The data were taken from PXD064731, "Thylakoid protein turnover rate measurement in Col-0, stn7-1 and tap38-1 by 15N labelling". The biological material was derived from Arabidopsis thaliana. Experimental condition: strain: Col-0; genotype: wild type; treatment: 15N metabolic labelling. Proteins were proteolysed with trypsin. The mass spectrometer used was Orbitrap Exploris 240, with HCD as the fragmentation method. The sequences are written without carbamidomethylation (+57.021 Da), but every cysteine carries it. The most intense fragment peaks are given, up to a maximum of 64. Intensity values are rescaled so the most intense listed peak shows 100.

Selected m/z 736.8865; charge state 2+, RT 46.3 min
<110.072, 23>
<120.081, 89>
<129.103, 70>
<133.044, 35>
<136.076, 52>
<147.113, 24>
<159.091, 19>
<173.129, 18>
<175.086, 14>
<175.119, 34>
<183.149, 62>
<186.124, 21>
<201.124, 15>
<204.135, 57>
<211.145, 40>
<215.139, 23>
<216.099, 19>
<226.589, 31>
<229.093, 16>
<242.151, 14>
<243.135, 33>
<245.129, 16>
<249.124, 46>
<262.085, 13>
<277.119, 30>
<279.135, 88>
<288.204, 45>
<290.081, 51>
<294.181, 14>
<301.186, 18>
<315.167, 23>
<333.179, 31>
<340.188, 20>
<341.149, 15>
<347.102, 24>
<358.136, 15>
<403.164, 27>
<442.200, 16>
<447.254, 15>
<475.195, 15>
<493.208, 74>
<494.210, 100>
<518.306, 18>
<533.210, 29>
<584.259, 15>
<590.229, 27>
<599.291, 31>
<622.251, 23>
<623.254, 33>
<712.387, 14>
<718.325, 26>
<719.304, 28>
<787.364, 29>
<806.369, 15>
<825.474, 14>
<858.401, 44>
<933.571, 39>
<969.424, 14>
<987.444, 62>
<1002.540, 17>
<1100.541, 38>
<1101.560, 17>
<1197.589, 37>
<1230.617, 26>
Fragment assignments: {"147.113": "y1+", "1002.540": "y9+", "229.093": "b2+", "358.136": "b3+", "1197.589": "b11+", "129.103": "y1-H2O+"}
Best hit: NNEITILVNDAEK
Match confidence: 35%
Lower-ranked matches: something else, probability 65%
Observed mass: 1471.758 Da